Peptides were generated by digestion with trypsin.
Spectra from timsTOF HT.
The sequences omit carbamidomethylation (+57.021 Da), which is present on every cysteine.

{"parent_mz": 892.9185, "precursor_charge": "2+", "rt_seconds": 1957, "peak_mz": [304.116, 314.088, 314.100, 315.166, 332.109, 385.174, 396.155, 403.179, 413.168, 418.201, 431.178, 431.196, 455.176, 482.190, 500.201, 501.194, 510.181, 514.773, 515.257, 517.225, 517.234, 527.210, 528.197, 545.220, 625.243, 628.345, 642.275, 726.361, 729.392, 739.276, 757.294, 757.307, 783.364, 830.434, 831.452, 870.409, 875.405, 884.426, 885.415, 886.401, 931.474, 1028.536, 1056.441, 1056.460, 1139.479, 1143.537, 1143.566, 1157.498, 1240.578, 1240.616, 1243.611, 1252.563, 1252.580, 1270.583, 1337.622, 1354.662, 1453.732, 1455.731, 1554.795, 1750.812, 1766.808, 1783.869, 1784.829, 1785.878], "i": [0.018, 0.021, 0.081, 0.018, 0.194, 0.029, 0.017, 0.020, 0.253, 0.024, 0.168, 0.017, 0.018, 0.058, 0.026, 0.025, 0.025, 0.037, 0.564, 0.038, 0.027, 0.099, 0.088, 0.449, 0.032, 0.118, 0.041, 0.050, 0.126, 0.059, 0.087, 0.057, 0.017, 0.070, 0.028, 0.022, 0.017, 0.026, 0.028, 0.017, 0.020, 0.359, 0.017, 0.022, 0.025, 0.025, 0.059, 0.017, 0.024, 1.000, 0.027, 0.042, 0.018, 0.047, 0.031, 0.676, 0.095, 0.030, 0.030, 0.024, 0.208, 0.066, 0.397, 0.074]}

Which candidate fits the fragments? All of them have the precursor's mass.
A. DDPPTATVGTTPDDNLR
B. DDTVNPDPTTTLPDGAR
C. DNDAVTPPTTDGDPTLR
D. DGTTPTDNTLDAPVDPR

Best fit: B

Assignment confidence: secure
Assignments: y(12) at 1240.62, y(13) at 1354.66, y(5) at 515.26, b(5) at 545.22, precursor at 1784.83, y(10) at 1028.54, b(4)-H2O at 413.17, b(3) at 332.11, b(4) at 431.18, y(7) at 729.39, y(6) at 628.35, b(5)-H2O at 527.21, y(14) at 1453.73, b(5)-NH3 at 528.20, b(7) at 757.29, b(3)-H2O at 314.10, y(8) at 830.43, y(11) at 1143.57, b(12) at 1270.58, b(12)-H2O at 1252.56, b(6) at 642.28, a(5) at 517.23, y(10)^2+ at 514.77, b(6)-NH3 at 625.24, y(13)-NH3 at 1337.62, y(15) at 1554.80, b(11)-H2O at 1139.48, y(4) at 418.20, y(9) at 931.47, internal TVN at 315.17, a(3) at 304.12, b(11) at 1157.50, b(10) at 1056.44